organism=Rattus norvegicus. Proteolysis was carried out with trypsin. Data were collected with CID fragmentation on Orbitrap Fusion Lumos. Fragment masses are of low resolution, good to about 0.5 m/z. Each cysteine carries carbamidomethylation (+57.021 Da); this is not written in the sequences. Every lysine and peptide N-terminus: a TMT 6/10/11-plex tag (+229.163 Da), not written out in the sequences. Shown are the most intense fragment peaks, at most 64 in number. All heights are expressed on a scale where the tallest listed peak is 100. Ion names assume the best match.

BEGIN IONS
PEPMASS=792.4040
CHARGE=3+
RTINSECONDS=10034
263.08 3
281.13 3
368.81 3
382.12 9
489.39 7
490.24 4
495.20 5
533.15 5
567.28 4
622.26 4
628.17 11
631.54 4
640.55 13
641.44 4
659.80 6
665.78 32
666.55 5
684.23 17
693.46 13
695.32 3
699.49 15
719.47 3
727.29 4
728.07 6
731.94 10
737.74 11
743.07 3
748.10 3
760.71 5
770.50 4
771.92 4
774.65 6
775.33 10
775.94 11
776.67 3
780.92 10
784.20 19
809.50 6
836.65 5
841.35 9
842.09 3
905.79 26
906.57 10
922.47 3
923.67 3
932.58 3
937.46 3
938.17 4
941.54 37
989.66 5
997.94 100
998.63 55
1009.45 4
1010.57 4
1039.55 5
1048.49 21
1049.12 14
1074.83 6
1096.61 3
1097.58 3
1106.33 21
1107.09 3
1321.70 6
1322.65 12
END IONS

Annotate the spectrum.
- 997.94: b16^2
- 905.79: b14^2
- 1048.49: b17^2
- 784.20: b12^2
- 684.23: b10^2
- 640.55: b9^2
- 775.33: b12-18^2 or b12-17^2
- 841.35: b13^2
- 382.12: y3
- 489.39: b6^2
- 809.50: y7
- 727.29: b11^2
- 281.13: y2
- 368.81: b4^2
- 695.32: y6
- 263.08: y2-18
- 922.47: y8

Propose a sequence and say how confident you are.
QHLQIQSSQSSLNEAITDF
Reliability: 99%

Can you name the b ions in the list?
b4, b6, b9, b10, b11, b12, b13, b14, b16 and b17.

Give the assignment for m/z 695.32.
At m/z 695.32 the ion is y6, which denotes the last 6 residues (EAITDF), charge 1+.

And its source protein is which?
Glycine N-acyltransferase-like protein (Glyatl1, B1H250), residues 99 to 117.

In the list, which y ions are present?
y2, y3, y6, y7 and y8.